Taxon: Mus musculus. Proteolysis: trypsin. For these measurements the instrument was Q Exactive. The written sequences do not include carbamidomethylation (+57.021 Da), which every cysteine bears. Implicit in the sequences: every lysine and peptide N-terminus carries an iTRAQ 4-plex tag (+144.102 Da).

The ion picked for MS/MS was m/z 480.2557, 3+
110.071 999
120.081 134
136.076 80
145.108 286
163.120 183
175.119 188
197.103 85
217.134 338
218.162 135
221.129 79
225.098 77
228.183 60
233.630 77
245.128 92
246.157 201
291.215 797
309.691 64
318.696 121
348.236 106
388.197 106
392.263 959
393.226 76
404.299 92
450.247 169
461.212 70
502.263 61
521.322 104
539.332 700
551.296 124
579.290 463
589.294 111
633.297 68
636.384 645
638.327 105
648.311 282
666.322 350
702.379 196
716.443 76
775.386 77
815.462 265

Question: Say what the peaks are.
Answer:
| m/z | ion |
|---|---|
| 291.215 | y1 +K |
| 392.263 | y2 +T |
| 539.332 | y3 +F |
| 636.384 | y4 +P |
| 318.696 | y4 2+ |
| 246.157 | b1 +T |
| 393.226 | b2 +F |
| 450.247 | b3 +G |
| 579.290 | b4 +E |
| 666.322 | b5 +S |
| 521.322 | y3-H2O |
| 309.691 | y4-H2O 2+ |
| 648.311 | b5-H2O |
| 218.162 | a1 |
| 551.296 | a4 |
| 638.327 | a5 |
| 197.103 | int SH-CO |
| 217.134 | int PF-CO |
| 225.098 | int SH |
| 245.128 | int PF |
| 110.071 | immonium H |
| 120.081 | immonium F |
| 145.108 | tag ion |

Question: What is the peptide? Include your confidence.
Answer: TFGESHPFTK
Estimated probability: 99%